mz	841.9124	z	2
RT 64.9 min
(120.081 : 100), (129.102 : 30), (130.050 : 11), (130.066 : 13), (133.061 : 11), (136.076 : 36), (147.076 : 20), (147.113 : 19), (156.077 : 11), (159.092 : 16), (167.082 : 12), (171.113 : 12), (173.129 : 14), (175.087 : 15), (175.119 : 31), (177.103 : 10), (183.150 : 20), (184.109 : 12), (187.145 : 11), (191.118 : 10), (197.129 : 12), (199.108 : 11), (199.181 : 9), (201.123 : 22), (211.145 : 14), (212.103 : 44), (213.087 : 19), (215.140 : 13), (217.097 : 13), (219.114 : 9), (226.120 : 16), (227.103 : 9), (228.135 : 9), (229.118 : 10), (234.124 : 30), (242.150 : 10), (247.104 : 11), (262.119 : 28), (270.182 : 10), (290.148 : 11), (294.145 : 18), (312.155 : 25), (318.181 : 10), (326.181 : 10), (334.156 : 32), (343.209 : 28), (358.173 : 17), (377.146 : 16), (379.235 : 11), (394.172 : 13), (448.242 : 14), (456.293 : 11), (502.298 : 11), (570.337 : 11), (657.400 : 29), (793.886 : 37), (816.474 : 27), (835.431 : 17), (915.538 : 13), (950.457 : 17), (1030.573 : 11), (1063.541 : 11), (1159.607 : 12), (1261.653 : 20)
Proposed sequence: NFDFEDVFVNIPRA
Posterior probability: 0.99
Competing matches: -
Molecular formula: C78H111N19O23 | Calculated monoisotopic mass: 1681.8100 Da | Error: +0.1 ppm | Observed mass: 1681.810 Da | Termini: one end was not made by the enzyme
Ion assignments:
ion	m/z
F immonium	120.08
a2+	234.12
b2+	262.12
y3-NH3+	326.18
y3+	343.21
b3+	377.15
y4+	456.29
y5+	570.34
y7+	816.47
y8+	915.54
y9+	1030.57
y10+	1159.61

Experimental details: The biological source of the sample is Mus musculus. Conditions of this sample: material: kidney mitochondrial membranes; genotype: wild type; health: healthy; time: age 4-5 weeks. Digestion protease: trypsin. MS instrument: Q Exactive HF | fragmentation: HCD.